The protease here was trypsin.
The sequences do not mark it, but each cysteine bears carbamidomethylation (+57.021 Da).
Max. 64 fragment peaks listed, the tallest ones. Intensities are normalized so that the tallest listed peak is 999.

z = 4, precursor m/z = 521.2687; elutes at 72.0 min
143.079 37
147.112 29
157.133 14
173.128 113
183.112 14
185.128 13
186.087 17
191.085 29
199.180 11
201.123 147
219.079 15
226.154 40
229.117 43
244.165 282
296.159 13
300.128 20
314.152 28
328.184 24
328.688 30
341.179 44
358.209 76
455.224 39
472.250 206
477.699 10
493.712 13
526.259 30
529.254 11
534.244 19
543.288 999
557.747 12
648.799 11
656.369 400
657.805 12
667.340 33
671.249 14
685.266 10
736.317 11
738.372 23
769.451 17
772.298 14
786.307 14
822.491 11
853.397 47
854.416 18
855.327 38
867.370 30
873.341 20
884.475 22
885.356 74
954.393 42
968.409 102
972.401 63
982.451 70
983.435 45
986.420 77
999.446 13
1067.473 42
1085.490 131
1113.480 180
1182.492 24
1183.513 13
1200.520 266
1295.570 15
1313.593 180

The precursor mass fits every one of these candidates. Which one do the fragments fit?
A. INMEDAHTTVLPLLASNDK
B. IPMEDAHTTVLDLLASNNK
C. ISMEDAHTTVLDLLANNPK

Chosen: C (ISMEDAHTTVLDLLANNPK). Compare the matched b and y ions: 2 for A, 1 for B and 14 for C.

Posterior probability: 0.99
Peak assignments: {"543.288": "y5", "656.369": "y6", "244.165": "y2", "472.250": "y4", "1313.593": "b12", "201.123": "b2", "1085.490": "b10", "173.128": "a2", "968.409": "b9-H2O", "986.420": "b9", "358.209": "y3", "341.179": "y3-NH3", "229.117": "internal-LD", "1067.473": "b10-H2O", "226.154": "y2-H2O", "455.224": "y4-NH3", "526.259": "y5-NH3", "328.688": "y6++", "867.370": "b8-H2O", "191.085": "internal-SM-CO", "147.112": "y1", "314.152": "b3-H2O", "328.184": "internal-VLD", "884.475": "y8", "300.128": "internal-ANN", "534.244": "b10-H2O++", "854.416": "b16-NH3++", "769.451": "y7", "186.087": "internal-AN", "1295.570": "b12-H2O", "219.079": "internal-SM", "183.112": "b2-H2O", "157.133": "internal-LA-CO", "493.712": "b9++", "185.128": "internal-LA"}